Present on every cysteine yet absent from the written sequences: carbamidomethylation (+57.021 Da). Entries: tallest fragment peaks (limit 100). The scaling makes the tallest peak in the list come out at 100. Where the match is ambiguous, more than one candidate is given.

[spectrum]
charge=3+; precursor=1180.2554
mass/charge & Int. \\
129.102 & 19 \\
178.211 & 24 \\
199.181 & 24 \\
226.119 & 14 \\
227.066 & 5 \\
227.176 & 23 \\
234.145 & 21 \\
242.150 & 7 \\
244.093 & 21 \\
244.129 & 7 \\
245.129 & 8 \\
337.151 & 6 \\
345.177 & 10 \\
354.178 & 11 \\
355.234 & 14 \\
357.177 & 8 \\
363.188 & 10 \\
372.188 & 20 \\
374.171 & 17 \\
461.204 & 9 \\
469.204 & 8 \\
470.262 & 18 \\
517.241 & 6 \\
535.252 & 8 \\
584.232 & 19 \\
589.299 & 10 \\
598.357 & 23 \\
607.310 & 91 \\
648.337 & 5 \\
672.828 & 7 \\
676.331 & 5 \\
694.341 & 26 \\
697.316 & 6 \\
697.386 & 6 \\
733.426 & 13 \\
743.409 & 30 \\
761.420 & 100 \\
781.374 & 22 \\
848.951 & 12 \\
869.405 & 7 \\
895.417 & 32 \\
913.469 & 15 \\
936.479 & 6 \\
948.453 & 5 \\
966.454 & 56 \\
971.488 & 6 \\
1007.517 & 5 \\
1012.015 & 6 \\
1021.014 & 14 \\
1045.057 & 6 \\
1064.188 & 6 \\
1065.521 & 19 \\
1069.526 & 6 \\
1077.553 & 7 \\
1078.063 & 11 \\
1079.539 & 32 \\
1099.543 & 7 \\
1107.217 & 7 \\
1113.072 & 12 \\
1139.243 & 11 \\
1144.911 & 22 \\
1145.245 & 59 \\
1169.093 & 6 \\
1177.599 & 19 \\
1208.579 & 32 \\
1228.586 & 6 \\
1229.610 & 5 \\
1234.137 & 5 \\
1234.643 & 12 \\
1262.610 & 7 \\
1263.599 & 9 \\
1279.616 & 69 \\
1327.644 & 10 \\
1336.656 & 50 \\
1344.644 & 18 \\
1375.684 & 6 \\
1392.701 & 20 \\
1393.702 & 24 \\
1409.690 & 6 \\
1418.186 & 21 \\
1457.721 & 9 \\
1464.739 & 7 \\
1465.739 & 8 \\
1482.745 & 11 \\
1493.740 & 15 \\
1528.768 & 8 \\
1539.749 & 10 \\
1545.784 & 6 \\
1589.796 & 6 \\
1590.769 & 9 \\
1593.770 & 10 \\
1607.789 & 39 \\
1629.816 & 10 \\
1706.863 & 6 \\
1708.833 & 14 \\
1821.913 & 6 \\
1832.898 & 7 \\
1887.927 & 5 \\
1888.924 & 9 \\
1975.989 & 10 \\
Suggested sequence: LLQDK[+42.0106]YPQNEDIAM[+15.9949]LTNTLAEIANSSPFESK, probability 90%
Theoretical neutral mass: 3537.7185 Da
Matched intensity: 50%
Backbone bonds with an ion: 18 of 30
Residues whose order the peaks leave open: K5-M14, P27-F28, S30-K31
Peak assignments: 607.310 = y5, 1279.616 = y12, 966.454 = y9, 1607.789 = y15, 895.417 = y8, 1079.539 = y10, 1208.579 = y11, 694.341 = y6, 199.181 = a2, 1393.702 = y13 isotope, 227.176 = b2, 781.374 = y7, 234.145 = y2, 244.093 = internal QD, 1392.701 = y13, 584.232 = internal PQNED, 129.102 = y1-H2O, 470.262 = b4, 374.171 = internal PFE, 1493.740 = y14, 355.234 = b3, 1708.833 = y16, 226.119 = internal PQ, 1975.989 = y19-CH4SO, 363.188 = y3, 345.177 = y3-H2O, 589.299 = y5-H2O, 461.204 = internal SPFE, 1590.769 = y15-NH3, 1457.721 = b26-H2O++, 245.129 = internal PF, 469.204 = internal PQNE, 357.177 = internal LQD, 242.150 = internal LQ, 1375.684 = y13-NH3, 1589.796 = y15-H2O, 697.316 = internal PQNEDI, 1821.913 = y17, 676.331 = y6-H2O

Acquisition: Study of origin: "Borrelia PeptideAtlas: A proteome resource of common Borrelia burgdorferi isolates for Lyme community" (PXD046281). This sample is of Borreliella burgdorferi origin. Sample conditions: run type: fraction series; strain: B31-5A4; extract: total proteome, high pH reversed-phase fractionation; fraction: fraction 10.